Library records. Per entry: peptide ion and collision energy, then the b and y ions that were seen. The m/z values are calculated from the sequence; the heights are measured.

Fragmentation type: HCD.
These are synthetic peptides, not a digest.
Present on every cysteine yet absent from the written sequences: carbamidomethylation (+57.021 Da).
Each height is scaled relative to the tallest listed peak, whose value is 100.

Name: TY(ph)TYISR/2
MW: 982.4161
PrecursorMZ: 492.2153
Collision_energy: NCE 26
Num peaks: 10
175.119 6 y1
262.151 25 y2
345.085 55 b2
375.235 18 y3
446.132 17 b3
538.298 31 y4
609.196 6 b4
639.346 100 y5
722.280 2 b5
882.376 22 y6

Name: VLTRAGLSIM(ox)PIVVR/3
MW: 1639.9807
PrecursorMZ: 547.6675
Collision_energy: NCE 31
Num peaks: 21
175.119 5 y1
213.160 4 b2
274.187 2 y2
292.200 11 y5++
356.229 1 b7++
365.718 9 y6++
373.256 8 y3
399.745 3 b8++
456.287 1 b9++
470.309 1 b4
486.340 5 y4
529.805 1 b10++
583.393 100 y5
598.367 2 b6
711.451 8 b7
714.921 13 y13++
730.428 16 y6
771.463 5 y14++
798.483 32 b8
911.567 23 b9
1058.603 5 b10

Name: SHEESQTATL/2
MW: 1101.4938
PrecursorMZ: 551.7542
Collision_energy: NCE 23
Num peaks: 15
132.102 17 y1
225.098 7 b2
233.150 98 y2
304.187 6 y3
354.141 2 b3
400.164 13 b7++
405.234 4 y4
435.683 25 b8++
483.183 5 b4
486.207 70 b9++
570.215 3 b5
698.274 17 b6
799.322 26 b7
870.359 100 b8
971.406 26 b9

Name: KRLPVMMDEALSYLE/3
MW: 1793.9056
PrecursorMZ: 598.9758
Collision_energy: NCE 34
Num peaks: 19
148.060 100 y1
261.145 44 y2
285.203 2 b2
398.287 1 b3
424.208 1 y3
428.748 1 b7++
486.262 9 b8++
550.783 14 b9++
586.302 36 b10++
594.409 6 b5
642.844 19 b11++
686.360 31 b12++
725.449 5 b6
767.891 13 b13++
824.433 4 b14++
856.490 3 b7
971.516 5 b8
1100.559 3 b9
1171.596 4 b10

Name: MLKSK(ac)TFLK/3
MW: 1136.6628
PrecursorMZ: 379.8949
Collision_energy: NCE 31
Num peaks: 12
147.113 75 y1
204.136 2 y3++
260.197 32 y2
407.265 24 y3
447.276 54 y7++
460.259 9 b4
503.818 22 y8++
508.313 26 y4
678.419 9 y5
731.412 3 b6
765.451 100 y6
893.545 17 y7

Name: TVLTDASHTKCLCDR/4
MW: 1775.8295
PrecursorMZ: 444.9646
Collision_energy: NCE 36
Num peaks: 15
175.119 74 y1
201.123 46 b2
290.146 6 y2
450.177 25 y3
476.721 11 y7++
545.250 38 y8++
563.261 23 y4
588.766 22 y9++
624.285 43 y10++
681.798 44 y11++
723.291 69 y5
732.322 52 y12++
851.386 57 y6
952.434 100 y7
1089.493 18 y8

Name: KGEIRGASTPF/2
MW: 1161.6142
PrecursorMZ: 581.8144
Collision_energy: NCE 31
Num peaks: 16
186.124 1 b2
263.139 100 y2
315.166 2 b3
364.187 4 y3
400.225 1 b8++
428.250 1 b4
450.749 10 b9++
499.275 10 b10++
584.352 2 b5
712.410 2 b7
735.378 2 y7
799.442 3 b8
848.462 3 y8
900.490 30 b9
977.505 3 y9
1034.526 14 y10